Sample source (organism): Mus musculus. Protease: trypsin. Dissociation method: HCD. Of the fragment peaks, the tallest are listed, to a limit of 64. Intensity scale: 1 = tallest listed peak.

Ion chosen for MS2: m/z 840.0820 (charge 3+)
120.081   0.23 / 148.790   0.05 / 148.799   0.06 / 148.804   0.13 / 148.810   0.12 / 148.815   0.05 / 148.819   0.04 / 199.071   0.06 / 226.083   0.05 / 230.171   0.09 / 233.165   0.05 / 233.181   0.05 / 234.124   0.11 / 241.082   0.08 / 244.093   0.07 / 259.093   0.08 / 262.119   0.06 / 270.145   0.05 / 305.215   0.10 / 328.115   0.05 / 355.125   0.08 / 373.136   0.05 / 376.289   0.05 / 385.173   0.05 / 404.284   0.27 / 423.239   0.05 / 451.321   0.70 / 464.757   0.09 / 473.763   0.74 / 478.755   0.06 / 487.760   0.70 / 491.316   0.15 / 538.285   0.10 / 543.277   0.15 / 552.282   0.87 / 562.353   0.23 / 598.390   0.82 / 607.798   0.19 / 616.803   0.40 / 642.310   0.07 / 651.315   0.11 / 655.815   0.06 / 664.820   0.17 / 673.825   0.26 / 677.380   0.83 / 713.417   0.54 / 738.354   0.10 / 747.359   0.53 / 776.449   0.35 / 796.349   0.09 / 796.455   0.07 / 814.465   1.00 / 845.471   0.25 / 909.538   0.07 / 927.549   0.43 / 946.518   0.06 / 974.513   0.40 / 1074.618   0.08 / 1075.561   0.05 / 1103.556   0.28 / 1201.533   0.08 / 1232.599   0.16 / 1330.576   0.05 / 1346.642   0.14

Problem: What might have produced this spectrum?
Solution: {"[TMTpro]-VSADVS[Phospho]EEENFLTDFK[TMTpro]": "99%"}

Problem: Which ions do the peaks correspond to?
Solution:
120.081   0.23 F immonium / 148.790   0.05 none / 148.799   0.06 none / 148.804   0.13 none / 148.810   0.12 none / 148.815   0.05 none / 148.819   0.04 none / 199.071   0.06 none / 226.083   0.05 internal EN-H2O / 230.171   0.09 none / 233.165   0.05 none / 233.181   0.05 none / 234.124   0.11 internal NF-CO / 241.082   0.08 internal EE-H2O / 244.093   0.07 internal EN / 259.093   0.08 internal EE / 262.119   0.06 internal NF / 270.145   0.05 none / 305.215   0.10 whole tag / 328.115   0.05 none / 355.125   0.08 internal EEN-H2O / 373.136   0.05 internal EEN / 376.289   0.05 a1 / 385.173   0.05 none / 404.284   0.27 b1 / 423.239   0.05 none / 451.321   0.70 y1 / 464.757   0.09 none / 473.763   0.74 none / 478.755   0.06 none / 487.760   0.70 none / 491.316   0.15 b2 / 538.285   0.10 none / 543.277   0.15 none / 552.282   0.87 none / 562.353   0.23 b3 / 598.390   0.82 y2 / 607.798   0.19 none / 616.803   0.40 none / 642.310   0.07 none / 651.315   0.11 none / 655.815   0.06 none / 664.820   0.17 none / 673.825   0.26 none / 677.380   0.83 b4 / 713.417   0.54 y3 / 738.354   0.10 none / 747.359   0.53 none / 776.449   0.35 b5 / 796.349   0.09 none / 796.455   0.07 y4-H2O / 814.465   1.00 y4 / 845.471   0.25 b6-H3PO4 / 909.538   0.07 y5-H2O / 927.549   0.43 y5 / 946.518   0.06 none / 974.513   0.40 b7-H3PO4 / 1074.618   0.08 y6 / 1075.561   0.05 none / 1103.556   0.28 b8-H3PO4 / 1201.533   0.08 b8 / 1232.599   0.16 b9-H3PO4 / 1330.576   0.05 b9 / 1346.642   0.14 b10-H3PO4

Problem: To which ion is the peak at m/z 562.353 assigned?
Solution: For m/z 562.353, the assignment is b3: the first 3 residues (VSA), charge 1+.

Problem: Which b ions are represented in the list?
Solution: b1, b2, b3, b4, b5, b8 and b9.

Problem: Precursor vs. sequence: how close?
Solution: The m/z should be 840.0797 in theory, so the error is +2.7 ppm.